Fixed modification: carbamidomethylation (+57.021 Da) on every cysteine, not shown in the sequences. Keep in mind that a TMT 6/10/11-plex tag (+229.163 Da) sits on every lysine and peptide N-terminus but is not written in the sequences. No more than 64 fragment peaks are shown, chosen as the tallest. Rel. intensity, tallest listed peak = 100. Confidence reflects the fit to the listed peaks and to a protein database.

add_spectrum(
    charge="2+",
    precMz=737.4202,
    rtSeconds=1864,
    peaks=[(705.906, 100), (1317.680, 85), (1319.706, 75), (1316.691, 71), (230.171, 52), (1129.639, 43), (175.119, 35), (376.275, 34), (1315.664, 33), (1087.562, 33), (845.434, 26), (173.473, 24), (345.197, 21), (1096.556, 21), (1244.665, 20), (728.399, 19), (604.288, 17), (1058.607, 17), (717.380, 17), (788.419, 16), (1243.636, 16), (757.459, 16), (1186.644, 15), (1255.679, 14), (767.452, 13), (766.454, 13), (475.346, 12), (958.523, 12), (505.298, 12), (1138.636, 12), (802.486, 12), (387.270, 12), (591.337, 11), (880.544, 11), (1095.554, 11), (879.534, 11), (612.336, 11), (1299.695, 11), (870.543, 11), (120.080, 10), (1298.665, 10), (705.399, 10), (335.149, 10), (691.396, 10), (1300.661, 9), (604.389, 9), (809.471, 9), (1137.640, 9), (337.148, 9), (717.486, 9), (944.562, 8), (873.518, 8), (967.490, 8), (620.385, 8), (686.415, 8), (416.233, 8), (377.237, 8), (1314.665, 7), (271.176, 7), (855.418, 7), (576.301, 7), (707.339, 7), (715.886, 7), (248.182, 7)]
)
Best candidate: DAGMIAGLEVLR [confident]
PTMs: only the fixed ones; Molecular formula: C61[13C]4H113N16[15N]O19S; Monoisotopic mass: 1472.8224 Da; Error: +2.3 ppm; Explained intensity: 33%; Cleavages seen: 10 of 11; Neutral mass: 1472.826 Da; Order not shown by the fragments: G3-M4
Interpreted peaks: 175.12 y1, 230.17 intact tag, 271.18 y2-NH3, 345.20 b1, 387.27 y3, 416.23 b2, 576.30 a4, 604.29 b4, 686.42 y6, 717.38 b5, 728.40 precursor-H2O^2, 757.46 y7, 788.42 b6, 845.43 b7, 870.54 y8, 958.52 b8, 1058.61 y10, 1087.56 b9, 1129.64 y11, 1186.64 b10, 1299.70 b11

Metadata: organism=Chlamydomonas reinhardtii. Cells grown in TAP or nitrogen-free TAP under continuous light at 25 °C; extracellular vesicles isolated from culture medium and proteins analysed by LC-MS/MS on an Orbitrap Fusion. Experimental condition: material: extracellular vesicles from culture medium. The protein sample was treated with trypsin for digestion. Acquisition details: instrument Orbitrap Fusion, fragmentation HCD.